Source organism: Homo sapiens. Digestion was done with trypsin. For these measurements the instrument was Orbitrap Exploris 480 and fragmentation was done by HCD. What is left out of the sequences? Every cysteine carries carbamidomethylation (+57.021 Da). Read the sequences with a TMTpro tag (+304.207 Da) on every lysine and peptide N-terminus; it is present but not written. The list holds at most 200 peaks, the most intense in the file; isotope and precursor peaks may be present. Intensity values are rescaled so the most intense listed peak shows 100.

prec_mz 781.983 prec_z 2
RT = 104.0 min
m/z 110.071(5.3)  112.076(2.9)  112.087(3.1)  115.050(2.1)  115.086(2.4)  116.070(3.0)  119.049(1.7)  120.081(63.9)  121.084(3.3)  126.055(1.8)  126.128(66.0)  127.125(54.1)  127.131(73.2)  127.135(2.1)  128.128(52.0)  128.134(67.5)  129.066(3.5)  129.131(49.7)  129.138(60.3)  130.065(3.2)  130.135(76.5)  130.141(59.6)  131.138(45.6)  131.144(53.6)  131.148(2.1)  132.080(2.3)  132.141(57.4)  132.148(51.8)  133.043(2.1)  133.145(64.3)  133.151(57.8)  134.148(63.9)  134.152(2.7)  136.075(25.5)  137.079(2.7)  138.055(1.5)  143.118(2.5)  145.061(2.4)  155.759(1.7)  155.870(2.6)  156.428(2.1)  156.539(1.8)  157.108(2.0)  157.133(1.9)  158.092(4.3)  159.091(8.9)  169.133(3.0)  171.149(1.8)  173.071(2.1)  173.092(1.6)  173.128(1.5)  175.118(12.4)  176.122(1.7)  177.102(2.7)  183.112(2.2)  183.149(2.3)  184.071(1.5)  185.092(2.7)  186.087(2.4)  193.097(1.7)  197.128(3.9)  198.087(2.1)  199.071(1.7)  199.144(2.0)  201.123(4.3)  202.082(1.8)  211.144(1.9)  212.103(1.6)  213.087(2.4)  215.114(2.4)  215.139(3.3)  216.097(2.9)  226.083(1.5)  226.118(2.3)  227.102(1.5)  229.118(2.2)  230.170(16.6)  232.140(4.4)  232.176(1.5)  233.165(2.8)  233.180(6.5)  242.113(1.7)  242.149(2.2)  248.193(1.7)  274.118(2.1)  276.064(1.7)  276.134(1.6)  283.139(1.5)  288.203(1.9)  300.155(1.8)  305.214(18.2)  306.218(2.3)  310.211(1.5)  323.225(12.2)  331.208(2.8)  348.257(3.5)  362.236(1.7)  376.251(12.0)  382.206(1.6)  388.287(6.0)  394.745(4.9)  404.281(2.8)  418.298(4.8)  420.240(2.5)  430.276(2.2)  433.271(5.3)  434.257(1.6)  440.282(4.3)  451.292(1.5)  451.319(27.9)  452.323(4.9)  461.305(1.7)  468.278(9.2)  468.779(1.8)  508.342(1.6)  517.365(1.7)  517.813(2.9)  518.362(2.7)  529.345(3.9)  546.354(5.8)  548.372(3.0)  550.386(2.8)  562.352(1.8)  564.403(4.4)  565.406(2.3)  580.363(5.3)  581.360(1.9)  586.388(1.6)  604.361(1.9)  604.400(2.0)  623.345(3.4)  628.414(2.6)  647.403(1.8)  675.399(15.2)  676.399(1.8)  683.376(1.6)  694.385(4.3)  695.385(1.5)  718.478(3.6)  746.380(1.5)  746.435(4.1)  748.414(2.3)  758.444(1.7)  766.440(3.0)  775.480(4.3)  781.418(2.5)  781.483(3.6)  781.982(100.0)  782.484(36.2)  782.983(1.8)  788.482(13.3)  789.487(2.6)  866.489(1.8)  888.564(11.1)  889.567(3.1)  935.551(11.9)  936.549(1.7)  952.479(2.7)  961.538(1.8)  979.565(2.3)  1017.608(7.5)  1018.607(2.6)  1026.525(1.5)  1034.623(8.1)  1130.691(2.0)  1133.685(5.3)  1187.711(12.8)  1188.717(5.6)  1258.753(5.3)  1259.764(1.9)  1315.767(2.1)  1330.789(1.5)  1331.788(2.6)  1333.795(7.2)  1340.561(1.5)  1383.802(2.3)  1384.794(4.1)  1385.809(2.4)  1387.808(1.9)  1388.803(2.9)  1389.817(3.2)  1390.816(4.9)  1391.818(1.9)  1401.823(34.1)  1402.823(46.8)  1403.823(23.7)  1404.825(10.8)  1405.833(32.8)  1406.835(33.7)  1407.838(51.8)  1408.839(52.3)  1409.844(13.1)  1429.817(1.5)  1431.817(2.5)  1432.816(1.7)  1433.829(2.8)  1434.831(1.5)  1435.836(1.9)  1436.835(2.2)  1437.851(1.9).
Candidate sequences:
- AGIEIFVVVVGR [secure]
Mods: only the fixed ones | Monoisotopic mass: 1561.9517 Da | Share of listed intensity explained: 66% | Bonds covered: 11 of 11 | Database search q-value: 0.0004 | Source protein: Collagen alpha-1(VI) chain (COL6A1, P12109) | Observed mass: 1561.951 Da | Order not fixed by the main ion series: none
Fragment assignments: immonium R-NH3 at 112.087 | immonium F at 120.081 | immonium F iso1 at 121.084 | reporter at 126.128 | reporter at 127.125 | reporter at 127.131 | reporter at 127.135 | reporter at 128.128 | reporter at 128.134 | reporter at 129.131 | reporter at 129.138 | reporter at 130.135 | reporter at 130.141 | reporter at 131.138 | reporter at 131.144 | reporter at 131.148 | reporter at 132.141 | reporter at 132.148 | reporter at 133.145 | reporter at 133.151 | reporter at 134.148 | reporter at 134.152 | y1-H2O at 157.108 | y1-NH3 at 158.092 | y1 at 175.118 | y1 iso1 at 176.122 | y2-NH3 at 215.114 | y2 at 232.140 | internal GIE at 300.155 | tag ion at 305.214 | tag ion iso1 at 306.218 | y3 at 331.208 | a1 at 348.257 | b1 at 376.251 | y4 at 430.276 | b2 at 433.271 | a3 at 518.362 | y5 at 529.345 | b3 at 546.354 | y6 at 628.414 | a4 at 647.403 | b4 at 675.399 | b4 iso1 at 676.399 | y7 at 775.480 | precursor++ at 781.982 | precursor++ iso1 at 782.484 | precursor++ iso2 at 782.983 | b5 at 788.482 | b5 iso1 at 789.487 | y8 at 888.564 | y8 iso1 at 889.567 | b6 at 935.551 | b6 iso1 at 936.549 | y9 at 1017.608 | y9 iso1 at 1018.607 | b7 at 1034.623 | y10 at 1130.691 | b8 at 1133.685 | y11 at 1187.711 | y11 iso1 at 1188.717